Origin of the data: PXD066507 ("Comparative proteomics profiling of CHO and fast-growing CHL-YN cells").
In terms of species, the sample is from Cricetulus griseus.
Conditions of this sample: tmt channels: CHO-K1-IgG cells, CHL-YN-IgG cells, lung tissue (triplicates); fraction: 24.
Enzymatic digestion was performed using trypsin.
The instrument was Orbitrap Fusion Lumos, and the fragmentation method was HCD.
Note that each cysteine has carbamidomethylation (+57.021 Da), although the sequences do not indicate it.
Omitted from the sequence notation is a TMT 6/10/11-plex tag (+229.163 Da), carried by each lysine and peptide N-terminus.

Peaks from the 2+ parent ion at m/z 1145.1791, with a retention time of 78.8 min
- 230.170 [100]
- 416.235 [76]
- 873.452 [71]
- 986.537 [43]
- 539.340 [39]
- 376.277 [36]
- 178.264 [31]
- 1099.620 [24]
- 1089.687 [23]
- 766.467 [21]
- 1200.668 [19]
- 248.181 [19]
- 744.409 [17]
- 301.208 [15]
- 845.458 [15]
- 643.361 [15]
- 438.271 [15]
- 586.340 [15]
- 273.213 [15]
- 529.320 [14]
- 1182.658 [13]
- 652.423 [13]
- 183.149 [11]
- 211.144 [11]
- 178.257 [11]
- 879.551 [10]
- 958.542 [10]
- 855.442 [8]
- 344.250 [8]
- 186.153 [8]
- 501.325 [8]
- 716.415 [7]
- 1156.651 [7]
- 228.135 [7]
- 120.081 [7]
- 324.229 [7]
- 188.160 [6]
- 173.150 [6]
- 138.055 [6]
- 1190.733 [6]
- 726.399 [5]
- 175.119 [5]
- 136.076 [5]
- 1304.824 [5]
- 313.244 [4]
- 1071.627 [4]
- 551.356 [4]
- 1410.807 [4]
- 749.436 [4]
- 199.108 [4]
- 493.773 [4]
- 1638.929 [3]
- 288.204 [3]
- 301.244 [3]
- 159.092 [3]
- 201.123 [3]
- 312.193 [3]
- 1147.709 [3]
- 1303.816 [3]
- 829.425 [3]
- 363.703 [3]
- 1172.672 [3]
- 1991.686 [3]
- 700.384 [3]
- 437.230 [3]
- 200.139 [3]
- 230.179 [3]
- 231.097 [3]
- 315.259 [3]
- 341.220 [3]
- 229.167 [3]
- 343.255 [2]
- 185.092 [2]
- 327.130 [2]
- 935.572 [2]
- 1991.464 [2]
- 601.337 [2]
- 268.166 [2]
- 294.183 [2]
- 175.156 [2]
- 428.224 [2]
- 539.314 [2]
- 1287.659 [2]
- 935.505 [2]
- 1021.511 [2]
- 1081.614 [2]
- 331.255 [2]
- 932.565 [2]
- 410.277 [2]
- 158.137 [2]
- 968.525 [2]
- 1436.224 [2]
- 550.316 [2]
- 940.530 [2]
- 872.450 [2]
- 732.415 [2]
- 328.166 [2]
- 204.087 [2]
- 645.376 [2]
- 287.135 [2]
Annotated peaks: 230.170: tag ion, 416.235: b_2, 873.452: b_7, 986.537: b_8, 539.340: y_2, 376.277: y_1, 1099.620: b_9, 1089.687: y_7, 766.467: y_4, 1200.668: b_10, 744.409: b_6, 301.208: b_1, 845.458: a_7, 643.361: b_5, 438.271: int PLLN, 586.340: b_4, 273.213: a_1, 529.320: b_3, 1182.658: b_10-H2O, 652.423: y_3, 183.149: int PL-CO, 211.144: int PL, 879.551: y_5, 958.542: a_8, 855.442: b_7-H2O, 501.325: a_3, 716.415: a_6, 228.135: int LN, 324.229: int PLL, 1190.733: y_8, 726.399: b_6-H2O, 136.076: imm. Y, 1304.824: y_9 M+1, 1071.627: a_9, 551.356: int PLLNI, 1410.807: b_12, 749.436: y_4-NH3, 199.108: int TP, 312.193: int LTP, 1303.816: y_9, 1172.672: a_10, 200.139: int LN-CO, 231.097: int TE, 341.220: int LLN, 294.183: int LTP-H2O, 1081.614: b_9-H2O, 968.525: b_8-H2O
Ranked matches:
1. ADLGGTEILTPLLNIYK - very strong
Molecular formula: C100[13C]8H179N21[15N]2O30
Matched intensity: 77%
Precursor neutral mass: 2288.344 Da